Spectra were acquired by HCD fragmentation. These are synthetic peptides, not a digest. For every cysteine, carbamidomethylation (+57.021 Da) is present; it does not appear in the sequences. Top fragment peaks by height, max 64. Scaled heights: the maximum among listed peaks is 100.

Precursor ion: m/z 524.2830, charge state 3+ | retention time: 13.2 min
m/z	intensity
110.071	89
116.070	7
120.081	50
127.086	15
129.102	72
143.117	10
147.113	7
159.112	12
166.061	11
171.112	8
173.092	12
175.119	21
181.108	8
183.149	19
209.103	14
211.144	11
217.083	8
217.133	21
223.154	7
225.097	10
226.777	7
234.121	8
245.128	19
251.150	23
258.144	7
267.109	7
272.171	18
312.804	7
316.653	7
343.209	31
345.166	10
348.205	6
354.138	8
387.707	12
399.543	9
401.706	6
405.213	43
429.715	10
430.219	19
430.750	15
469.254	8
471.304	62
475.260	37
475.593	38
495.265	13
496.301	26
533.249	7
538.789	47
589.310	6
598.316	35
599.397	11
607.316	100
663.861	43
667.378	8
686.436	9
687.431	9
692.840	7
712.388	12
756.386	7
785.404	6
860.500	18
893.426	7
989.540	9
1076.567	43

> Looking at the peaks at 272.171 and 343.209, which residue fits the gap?
Delta = 71.038; match: alanine (A) (residue mass 71.037).

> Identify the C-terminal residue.
R (arginine).

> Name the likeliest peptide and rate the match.
FPLHSESSSKKAPR - high

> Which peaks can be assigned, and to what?
y1 175.119
y2 272.171
y3 343.209
y4 471.304
y5 599.397
y6 686.436
y8 860.500
y8 2+ 430.750
y9 989.540
y10 1076.567
y10 2+ 538.789
y11 2+ 607.316
y11 3+ 405.213
y12 2+ 663.861
y13 2+ 712.388
y13 3+ 475.260
b2 245.128
b4 495.265
y11-H2O 2+ 598.316
a2 217.133
PL-CO internal 183.149
PL internal 211.144
SE internal 217.083
LH-CO internal 223.154
HS internal 225.097
LH internal 251.150
PLH internal 348.205
HSE internal 354.138
imm(H) 110.071
imm(F) 120.081
y13 3+ isotope 475.593